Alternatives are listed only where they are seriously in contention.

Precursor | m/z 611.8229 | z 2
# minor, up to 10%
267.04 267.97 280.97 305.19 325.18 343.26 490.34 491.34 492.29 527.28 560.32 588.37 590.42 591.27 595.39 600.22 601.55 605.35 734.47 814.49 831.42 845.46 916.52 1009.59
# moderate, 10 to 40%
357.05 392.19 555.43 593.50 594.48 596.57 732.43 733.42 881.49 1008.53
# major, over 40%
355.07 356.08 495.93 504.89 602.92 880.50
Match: LTQFQNVSGTK
Probability correct: 0.99
PTMs: none
Calculated monoisotopic mass: 1221.6354 Da
Error: -3.4 ppm
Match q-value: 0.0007
Protein: ATPase domain-containing protein (SAMN02745229_03359, A0A1M6CMB5)
Protein positions: 429-439
Organism: Butyrivibrio fibrisolvens
Order taken from the database: G9-K11
Annotated peaks:
602.92	precursor-H2O 2+
880.50	y8
504.89	y9 2+
495.93	y9-H2O 2+
392.19	y4
733.42	y7
555.43	y10 2+
1008.53	y9
881.49	y8 M+1
732.43	b6
605.35	y6
491.34	y5
490.34	b4
305.19	y3
831.42	b7
1009.59	y9 M+1
600.22	b5-H2O
325.18	b3-H2O
588.37	y6-NH3
734.47	y7 M+1
814.49	b7-NH3
343.26	b3

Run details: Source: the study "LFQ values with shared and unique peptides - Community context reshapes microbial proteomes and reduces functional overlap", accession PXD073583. Conditions of this sample: medium: YCFA medium. Peptides were generated by digestion with trypsin. Peptide fragmentation: CID. Fragments were measured at unit resolution, so match them within 0.5 m/z.